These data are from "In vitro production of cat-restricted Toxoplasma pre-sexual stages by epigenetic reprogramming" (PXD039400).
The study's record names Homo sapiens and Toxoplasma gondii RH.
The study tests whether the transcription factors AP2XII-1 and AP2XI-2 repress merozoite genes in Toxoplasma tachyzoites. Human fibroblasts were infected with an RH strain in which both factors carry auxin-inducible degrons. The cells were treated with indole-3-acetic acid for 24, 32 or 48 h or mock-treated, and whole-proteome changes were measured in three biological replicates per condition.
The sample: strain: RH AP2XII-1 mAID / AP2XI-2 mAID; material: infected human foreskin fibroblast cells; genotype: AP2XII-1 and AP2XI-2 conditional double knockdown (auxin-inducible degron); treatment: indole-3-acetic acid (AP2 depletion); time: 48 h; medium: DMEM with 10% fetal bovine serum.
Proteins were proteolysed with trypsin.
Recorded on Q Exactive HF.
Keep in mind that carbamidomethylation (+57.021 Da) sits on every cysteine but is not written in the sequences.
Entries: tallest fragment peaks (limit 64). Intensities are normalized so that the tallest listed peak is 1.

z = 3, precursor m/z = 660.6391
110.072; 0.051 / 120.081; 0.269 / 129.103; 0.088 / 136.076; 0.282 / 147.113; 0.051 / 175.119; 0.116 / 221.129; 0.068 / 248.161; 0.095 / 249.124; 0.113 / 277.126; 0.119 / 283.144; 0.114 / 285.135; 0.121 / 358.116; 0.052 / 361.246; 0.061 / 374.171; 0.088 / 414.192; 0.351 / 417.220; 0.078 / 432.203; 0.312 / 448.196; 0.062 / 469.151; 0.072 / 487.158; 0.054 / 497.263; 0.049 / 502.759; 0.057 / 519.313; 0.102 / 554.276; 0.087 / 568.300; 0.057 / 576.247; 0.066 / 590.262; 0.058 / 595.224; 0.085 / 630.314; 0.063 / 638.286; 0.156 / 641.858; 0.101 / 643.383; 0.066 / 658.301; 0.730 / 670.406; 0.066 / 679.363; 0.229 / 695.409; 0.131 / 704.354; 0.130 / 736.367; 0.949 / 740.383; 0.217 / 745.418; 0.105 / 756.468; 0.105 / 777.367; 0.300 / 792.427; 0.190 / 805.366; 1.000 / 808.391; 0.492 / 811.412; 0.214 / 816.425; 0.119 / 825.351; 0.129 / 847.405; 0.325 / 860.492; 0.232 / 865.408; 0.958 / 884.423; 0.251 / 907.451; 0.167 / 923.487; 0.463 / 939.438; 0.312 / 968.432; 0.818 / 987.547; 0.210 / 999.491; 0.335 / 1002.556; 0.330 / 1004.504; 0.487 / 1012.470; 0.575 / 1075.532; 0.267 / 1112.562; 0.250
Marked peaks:
ion	m/z
y1	147.113
y2	248.161
y3	361.246
y5	519.313
y7	736.367
y8	865.408
y9	1012.470
b2	285.135
b3	432.203
b5	658.301
b6	805.366
b7	968.432
y1-H2O	129.103
y8-H2O	847.405
b3-H2O	414.192
internal-FPE	374.171
imm. H	110.072
imm. F	120.081
imm. Y	136.076
Best candidate: HFFPEFYFEGCSAITK - very high, 99%
Monoisotopic mass: 1978.8924 Da
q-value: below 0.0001
Neutral mass: 1978.895 Da